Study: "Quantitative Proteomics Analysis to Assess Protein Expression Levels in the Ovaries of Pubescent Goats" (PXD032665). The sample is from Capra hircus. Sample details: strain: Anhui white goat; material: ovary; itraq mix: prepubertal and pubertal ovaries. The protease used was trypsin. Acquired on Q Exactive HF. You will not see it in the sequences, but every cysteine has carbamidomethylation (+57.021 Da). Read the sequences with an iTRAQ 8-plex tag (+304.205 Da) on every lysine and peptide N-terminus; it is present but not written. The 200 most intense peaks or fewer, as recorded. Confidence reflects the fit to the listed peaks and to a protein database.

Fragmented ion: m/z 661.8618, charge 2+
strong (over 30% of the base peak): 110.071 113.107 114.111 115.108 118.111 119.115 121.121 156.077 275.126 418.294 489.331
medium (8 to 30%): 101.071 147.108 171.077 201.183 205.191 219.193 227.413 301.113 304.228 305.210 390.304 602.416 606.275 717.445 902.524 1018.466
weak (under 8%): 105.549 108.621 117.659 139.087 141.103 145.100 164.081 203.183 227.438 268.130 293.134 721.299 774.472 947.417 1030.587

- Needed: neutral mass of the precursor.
  1321.709 Da, the result of (m/z minus 1.00728) times 2.

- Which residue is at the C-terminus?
  It is histidine (H).

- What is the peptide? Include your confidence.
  {"LAIDGQQHH": 0.99}

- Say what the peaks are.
  101.071 Q immonium | 110.071 H immonium | 113.107 reporter ion | 114.111 reporter ion | 115.108 reporter ion | 118.111 reporter ion | 119.115 reporter ion | 121.121 reporter ion | 156.077 y_1 | 275.126 y_4(2+) | 293.134 y_2 | 301.113 DGQ internal | 305.210 whole tag | 390.304 a_1 | 418.294 b_1 | 489.331 b_2 | 602.416 b_3 | 606.275 y_5 | 717.445 b_4 | 721.299 y_6 | 774.472 b_5 | 902.524 b_6 | 1030.587 b_7

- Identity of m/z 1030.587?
  The ion at m/z 1030.587 is b_7, corresponding to the first 7 residues (LAIDGQQ), charge 1+.